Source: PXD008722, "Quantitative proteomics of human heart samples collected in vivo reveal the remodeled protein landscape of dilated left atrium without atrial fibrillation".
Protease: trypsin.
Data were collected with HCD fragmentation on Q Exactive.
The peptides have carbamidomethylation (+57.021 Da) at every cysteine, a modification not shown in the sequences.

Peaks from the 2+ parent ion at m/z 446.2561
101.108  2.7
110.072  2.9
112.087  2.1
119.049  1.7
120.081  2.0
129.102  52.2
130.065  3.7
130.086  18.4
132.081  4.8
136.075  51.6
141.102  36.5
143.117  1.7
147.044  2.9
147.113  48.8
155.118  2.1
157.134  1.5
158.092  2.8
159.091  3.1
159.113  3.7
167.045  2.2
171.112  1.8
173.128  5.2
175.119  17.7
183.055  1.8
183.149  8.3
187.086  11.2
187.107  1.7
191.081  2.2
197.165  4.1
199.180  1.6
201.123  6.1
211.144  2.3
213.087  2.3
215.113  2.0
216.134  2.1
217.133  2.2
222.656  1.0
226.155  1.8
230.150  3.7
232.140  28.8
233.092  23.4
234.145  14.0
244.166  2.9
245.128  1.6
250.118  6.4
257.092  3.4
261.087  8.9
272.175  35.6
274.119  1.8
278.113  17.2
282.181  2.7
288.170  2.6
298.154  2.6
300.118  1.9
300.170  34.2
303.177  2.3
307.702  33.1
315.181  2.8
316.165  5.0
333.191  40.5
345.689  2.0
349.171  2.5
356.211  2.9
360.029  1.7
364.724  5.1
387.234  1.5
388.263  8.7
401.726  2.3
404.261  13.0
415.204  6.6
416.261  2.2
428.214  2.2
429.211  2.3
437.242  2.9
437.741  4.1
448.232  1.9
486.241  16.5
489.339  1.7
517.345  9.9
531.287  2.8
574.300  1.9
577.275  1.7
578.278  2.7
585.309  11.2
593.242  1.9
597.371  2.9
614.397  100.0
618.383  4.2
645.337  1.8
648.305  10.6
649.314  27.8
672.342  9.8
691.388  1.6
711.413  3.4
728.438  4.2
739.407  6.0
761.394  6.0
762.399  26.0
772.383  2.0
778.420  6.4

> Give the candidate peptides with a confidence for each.
#1 YNPITKR - 0.98

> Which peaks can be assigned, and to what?
imm. K: 101.108
imm. R-NH3: 112.087
imm. Y: 136.075
y1-NH3: 158.092
y1: 175.119
a2: 250.118
b2-NH3: 261.087
b2: 278.113
y5++: 307.702
y6-NH3++: 356.211
y6++: 364.724
y3-NH3: 387.234
y3: 404.261
precursor-NH3++: 437.741
y4: 517.345
y5-NH3: 597.371
y5: 614.397
y6-NH3: 711.413
y6: 728.438

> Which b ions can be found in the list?
b2.

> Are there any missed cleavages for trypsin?
missed=1; after K6.

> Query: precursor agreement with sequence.
With a calculated m/z of 446.2560, the error comes to +0.3 ppm.

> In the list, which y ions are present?
y1, y3, y4, y5 and y6.